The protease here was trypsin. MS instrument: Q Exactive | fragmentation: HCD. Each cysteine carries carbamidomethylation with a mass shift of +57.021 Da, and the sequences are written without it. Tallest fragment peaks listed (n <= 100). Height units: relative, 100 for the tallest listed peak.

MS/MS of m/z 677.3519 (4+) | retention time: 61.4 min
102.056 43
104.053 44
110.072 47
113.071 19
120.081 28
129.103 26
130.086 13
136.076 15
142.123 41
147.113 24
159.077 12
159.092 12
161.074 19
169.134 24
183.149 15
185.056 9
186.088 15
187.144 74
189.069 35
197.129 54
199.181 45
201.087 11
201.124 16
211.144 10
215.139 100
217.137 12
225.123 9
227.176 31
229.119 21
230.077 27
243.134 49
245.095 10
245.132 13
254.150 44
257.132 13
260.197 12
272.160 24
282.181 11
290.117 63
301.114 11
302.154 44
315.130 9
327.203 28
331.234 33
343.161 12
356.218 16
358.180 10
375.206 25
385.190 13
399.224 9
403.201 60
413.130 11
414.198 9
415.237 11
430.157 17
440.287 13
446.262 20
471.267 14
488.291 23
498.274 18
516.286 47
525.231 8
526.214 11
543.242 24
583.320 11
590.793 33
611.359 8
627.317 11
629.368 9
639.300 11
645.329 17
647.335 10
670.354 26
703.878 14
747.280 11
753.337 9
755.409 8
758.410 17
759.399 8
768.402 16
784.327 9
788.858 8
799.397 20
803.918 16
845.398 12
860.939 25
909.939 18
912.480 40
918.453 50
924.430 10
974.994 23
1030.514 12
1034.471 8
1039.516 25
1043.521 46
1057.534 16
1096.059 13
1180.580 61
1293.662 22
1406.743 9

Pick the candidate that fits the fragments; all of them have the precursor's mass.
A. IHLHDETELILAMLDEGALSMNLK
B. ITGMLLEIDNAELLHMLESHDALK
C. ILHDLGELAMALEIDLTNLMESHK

Answer B: ITGMLLEIDNAELLHMLESHDALK. How many b and y ions match? 2 for A, 28 for B and 5 for C.

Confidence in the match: secure
What each peak is:
147.11: y1 +K
260.20: y2 +L
331.23: y3 +A
446.26: y4 +D
583.32: y5 +H
670.35: y6 +S
799.40: y7 +E
912.48: y8 +L
1043.52: y9 +M
1180.58: y10 +H
590.79: y10(2+)
1293.66: y11 +L
647.34: y11(2+)
1406.74: y12 +L
703.88: y12(2+)
768.40: y13(2+) +E
803.92: y14(2+) +A
860.94: y15(2+) +N
918.45: y16(2+) +D
974.99: y17(2+) +I
1039.52: y18(2+) +E
1096.06: y19(2+) +L
215.14: b2 +IT
272.16: b3 +G
403.20: b4 +M
516.29: b5 +L
629.37: b6 +L
758.41: b7 +E
129.10: y1-H2O
130.09: y1-NH3
759.40: y13-H2O(2+)
909.94: y16-NH3(2+)
1030.51: y18-H2O(2+)
197.13: b2-H2O
254.15: b3-H2O
385.19: b4-H2O
498.27: b5-H2O
611.36: b6-H2O
187.14: a2
375.21: a4
488.29: a5
159.08: int. TG
161.07: int. GM-CO
186.09: int. NA
189.07: int. GM
199.18: int. LL-CO
201.09: int. AE
201.12: int. ID-CO
217.14: int. ML-CO
225.12: int. LE-H2O
227.18: int. LL
229.12: int. ID
230.08: int. DN
243.13: int. LE
245.13: int. ML
290.12: int. TGM
301.11: int. DNA
302.15: int. GML
315.13: int. NAE
343.16: int. IDN
356.22: int. LLE
414.20: int. IDNA
415.24: int. GMLL
430.16: int. DNAE
102.06: imm(E)
104.05: imm(M)
110.07: imm(H)